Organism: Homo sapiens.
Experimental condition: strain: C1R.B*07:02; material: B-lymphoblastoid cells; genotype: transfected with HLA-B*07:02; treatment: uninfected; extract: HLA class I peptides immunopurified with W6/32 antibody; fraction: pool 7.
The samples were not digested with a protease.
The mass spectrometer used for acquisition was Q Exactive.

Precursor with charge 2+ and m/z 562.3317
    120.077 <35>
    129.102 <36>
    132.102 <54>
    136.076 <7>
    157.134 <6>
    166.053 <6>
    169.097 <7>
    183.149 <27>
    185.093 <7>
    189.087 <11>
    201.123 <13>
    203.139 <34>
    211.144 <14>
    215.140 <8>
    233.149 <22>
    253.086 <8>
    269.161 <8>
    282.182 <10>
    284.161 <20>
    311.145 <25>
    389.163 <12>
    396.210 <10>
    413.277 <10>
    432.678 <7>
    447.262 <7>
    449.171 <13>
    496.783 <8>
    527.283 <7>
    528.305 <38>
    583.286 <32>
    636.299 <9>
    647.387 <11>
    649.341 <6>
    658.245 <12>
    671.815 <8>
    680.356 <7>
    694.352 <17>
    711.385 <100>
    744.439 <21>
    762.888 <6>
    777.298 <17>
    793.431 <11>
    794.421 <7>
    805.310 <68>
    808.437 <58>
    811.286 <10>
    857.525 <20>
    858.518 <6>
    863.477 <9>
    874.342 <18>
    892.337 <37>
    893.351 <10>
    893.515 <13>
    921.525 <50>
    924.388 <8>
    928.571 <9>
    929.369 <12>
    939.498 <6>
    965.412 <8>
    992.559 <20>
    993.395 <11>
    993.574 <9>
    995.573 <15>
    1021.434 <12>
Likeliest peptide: KPPM[Oxidation]LQPLAL (0.99)
Modifications: oxidation on M4 | Elemental formula: C52H90N12O13S | Theoretical neutral mass: 1122.6471 Da | Error: +1.6 ppm | Share of listed intensity explained: 40% | Bonds covered: 4 of 9 | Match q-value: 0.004 | Measured neutral mass: 1122.649 Da
Peak identities: y1 at 132.102, y2 at 203.139, internal PLA at 282.182, b7-NH3++ at 396.210, y4 at 413.277, b9++ at 496.783, internal PPM[Oxidation]LQ at 583.286, b6-CH4SO at 647.387, b6-NH3 at 694.352, b6 at 711.385, b7-CH4SO at 744.439, b7 at 808.437, b8-CH4SO at 857.525, b8 at 921.525, b9 at 992.559